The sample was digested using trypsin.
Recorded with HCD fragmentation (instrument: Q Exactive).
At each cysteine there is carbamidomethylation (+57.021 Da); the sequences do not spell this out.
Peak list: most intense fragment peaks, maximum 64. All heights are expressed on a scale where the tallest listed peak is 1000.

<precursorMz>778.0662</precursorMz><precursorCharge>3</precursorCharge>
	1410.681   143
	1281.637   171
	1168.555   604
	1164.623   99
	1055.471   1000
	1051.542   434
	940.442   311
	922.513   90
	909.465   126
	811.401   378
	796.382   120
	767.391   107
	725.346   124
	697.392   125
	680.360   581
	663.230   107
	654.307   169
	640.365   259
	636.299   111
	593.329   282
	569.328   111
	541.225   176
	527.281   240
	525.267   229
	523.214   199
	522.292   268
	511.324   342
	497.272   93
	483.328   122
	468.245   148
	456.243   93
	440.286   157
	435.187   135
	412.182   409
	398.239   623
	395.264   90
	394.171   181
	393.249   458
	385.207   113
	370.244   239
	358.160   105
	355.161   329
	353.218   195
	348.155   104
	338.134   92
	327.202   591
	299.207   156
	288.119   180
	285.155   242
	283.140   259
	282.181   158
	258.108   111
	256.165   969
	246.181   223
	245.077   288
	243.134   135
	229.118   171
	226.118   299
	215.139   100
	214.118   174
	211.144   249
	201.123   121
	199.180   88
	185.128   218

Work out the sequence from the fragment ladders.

With m/z 778.0662 and charge 3+, the precursor has a neutral mass of 2331.177 Da.

y ladder, starting at 19.018 for water plus a proton, read from the C-terminus:
y2 246.181: +227.163 = perhaps K + V (order unknown)
y3 393.249: +147.068 = F
y4 522.292: +129.043 = E
y5 593.329: +71.037 = A
y6 680.360: +87.031 = S
y7 811.401: +131.041 = M
y8 940.442: +129.041 = E
y9 1055.471: +115.029 = D
y10 1168.555: +113.084 = L/I
y11 1281.637: +113.082 = L/I
y12 1410.681: +129.044 = E
Gap from the last y ion to MH+: 921.50 = an open gap

b-ion series, N-terminus onward, starting at 1.007 (a proton):
b ion 256.165: +255.158 = perhaps R + V (order unknown)
b ion 327.202: +71.037 = A
b ion 398.239: +71.037 = A
b ion 511.324: +113.085 = L/I
b ion 640.365: +129.041 = E
b ion 697.392: +57.027 = G
b ion 1051.542: +354.150 = an open gap
b ion 1164.623: +113.081 = L/I

The complement of y 1410.681 lies 225.12 from b 697.392: perhaps P + Q (order unknown)

Reading, N- to C-terminus: [255.158]AALEG[225.12]ELLDEMSAEF[227.163] (unresolved stretches are given as masses). L = Leu or Ile.

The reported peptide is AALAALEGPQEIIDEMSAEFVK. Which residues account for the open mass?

AAL weighs 255.158, for the gap of 255.158.
PQ weighs 225.111, for the gap of 225.12.
VK weighs 227.163, for the gap of 227.163.
The whole peptide comes to 2331.167 Da, against 2331.177 measured.

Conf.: almost certain, 99%
Labelled peaks: 185.128 = internal-AL, 201.123 = internal-ID-CO, 215.139 = internal-LE-CO, 226.118 = internal-PQ, 229.118 = internal-ID, 243.134 = internal-LE, 245.077 = internal-DE, 246.181 = y2, 256.165 = b3, 258.108 = internal-QE, 283.140 = internal-GPQ, 288.119 = internal-SAE, 299.207 = a4, 327.202 = b4, 348.155 = internal-AEF, 355.161 = internal-PQE, 358.160 = internal-IDE, 370.244 = a5, 385.207 = internal-AALE, 393.249 = y3, 398.239 = b5, 412.182 = internal-EGPQ, 435.187 = internal-SAEF, 468.245 = internal-PQEI, 483.328 = a6, 511.324 = b6, 522.292 = y4, 593.329 = y5, 640.365 = b7, 680.360 = y6, 697.392 = b8, 811.401 = y7, 940.442 = y8, 1051.542 = b11, 1055.471 = y9, 1164.623 = b12, 1168.555 = y10, 1281.637 = y11, 1410.681 = y12